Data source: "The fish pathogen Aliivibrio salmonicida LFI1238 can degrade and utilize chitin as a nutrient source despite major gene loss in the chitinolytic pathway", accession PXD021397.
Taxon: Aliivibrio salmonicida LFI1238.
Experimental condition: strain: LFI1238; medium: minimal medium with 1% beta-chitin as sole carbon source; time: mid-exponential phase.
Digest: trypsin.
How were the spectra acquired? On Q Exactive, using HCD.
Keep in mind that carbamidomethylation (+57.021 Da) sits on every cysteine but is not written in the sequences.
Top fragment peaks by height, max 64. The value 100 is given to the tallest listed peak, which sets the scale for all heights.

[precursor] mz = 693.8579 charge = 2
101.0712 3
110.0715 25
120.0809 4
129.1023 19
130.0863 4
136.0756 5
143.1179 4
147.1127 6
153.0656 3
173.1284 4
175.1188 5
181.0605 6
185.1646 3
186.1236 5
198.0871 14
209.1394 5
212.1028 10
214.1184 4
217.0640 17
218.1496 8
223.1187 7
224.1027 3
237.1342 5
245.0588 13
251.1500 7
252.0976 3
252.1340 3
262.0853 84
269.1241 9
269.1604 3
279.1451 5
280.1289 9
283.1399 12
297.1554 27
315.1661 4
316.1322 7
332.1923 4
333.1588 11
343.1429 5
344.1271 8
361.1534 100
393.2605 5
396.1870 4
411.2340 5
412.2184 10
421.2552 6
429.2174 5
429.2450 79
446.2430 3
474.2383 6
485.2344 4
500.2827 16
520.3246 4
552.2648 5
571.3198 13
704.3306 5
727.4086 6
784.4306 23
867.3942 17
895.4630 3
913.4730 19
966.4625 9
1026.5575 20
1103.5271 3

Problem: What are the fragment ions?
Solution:
mz,ion
129.1023,y1-H2O
130.0863,y1-NH3
147.1127,y1
186.1236,int. NV-CO
198.0871,b2-CH4SO
212.1028,int. PN
214.1184,int. NV
218.1496,y2
245.0588,b2-NH3
262.0853,b2
283.1399,int. APN
297.1554,b3-CH4SO
315.1661,y3-NH3
332.1923,y3
333.1588,a3
343.1429,b3-H2O
344.1271,b3-NH3
361.1534,b3
411.2340,y4-H2O
412.2184,y4-NH3
429.2450,y4
446.2430,a4
474.2383,b4
500.2827,y5
571.3198,y6
727.4086,y8
784.4306,y9
895.4630,y10-H2O
913.4730,y10
1026.5575,y11

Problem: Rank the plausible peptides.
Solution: M(+15.99)NVIEGGVAAPNAK [confident, 99%]